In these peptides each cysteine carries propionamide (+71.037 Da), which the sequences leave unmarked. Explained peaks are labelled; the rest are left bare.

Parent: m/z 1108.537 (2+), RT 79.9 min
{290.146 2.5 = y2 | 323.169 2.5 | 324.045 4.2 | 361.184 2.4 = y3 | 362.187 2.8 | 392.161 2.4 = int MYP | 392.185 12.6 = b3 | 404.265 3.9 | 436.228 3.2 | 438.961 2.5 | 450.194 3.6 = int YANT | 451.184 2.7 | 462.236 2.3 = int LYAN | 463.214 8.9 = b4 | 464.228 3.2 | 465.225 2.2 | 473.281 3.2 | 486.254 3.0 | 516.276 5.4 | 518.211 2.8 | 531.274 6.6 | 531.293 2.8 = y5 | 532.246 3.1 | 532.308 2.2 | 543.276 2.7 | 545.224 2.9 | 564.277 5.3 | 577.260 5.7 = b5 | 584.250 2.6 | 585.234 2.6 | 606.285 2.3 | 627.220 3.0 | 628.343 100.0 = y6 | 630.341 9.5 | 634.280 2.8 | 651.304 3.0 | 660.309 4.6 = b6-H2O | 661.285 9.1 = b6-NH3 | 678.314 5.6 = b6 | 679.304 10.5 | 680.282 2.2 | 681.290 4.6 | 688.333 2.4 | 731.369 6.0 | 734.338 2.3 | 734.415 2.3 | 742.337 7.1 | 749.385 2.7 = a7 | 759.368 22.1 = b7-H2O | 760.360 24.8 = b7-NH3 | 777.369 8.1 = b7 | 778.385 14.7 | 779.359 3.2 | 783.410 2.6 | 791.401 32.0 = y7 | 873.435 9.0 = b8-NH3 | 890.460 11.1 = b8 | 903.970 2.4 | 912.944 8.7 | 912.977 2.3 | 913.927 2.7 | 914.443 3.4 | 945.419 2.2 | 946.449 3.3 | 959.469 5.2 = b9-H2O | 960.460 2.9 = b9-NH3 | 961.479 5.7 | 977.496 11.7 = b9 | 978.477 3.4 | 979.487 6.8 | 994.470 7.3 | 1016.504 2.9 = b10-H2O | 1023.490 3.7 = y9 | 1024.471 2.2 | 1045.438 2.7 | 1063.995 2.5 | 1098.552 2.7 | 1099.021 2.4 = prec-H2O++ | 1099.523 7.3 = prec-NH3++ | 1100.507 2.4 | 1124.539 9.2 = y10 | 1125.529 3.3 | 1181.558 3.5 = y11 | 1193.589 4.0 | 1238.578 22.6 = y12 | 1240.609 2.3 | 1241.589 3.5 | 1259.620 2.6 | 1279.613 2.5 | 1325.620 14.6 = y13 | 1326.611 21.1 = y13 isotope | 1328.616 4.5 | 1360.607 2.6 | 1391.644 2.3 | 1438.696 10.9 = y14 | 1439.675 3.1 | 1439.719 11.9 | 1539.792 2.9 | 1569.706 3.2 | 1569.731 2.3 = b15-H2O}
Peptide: DLYANTVLSGGTTMYPGIADR selected as M+1
Chance of being right: 0.90
Lower-ranked matches: none close
Modified residues: none; Molecular formula: C96H151N25O33S; Theoretical neutral mass: 2214.0627 Da; Bonds covered: 15 of 20; Order not shown by the fragments: D1-Y3, T13-M14, G17-I18, D20-R21

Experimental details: The sample was taken from Homo sapiens. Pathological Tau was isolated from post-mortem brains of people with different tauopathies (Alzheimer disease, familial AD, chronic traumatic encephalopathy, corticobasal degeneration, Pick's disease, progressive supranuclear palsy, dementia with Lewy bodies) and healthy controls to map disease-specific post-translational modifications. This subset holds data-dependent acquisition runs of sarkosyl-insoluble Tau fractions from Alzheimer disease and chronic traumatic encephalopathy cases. Sample conditions: material: cerebral cortex; clinical group: Alzheimer disease; extract: sarkosyl-insoluble fraction. Digestion enzyme: trypsin. MS used: timsTOF Pro.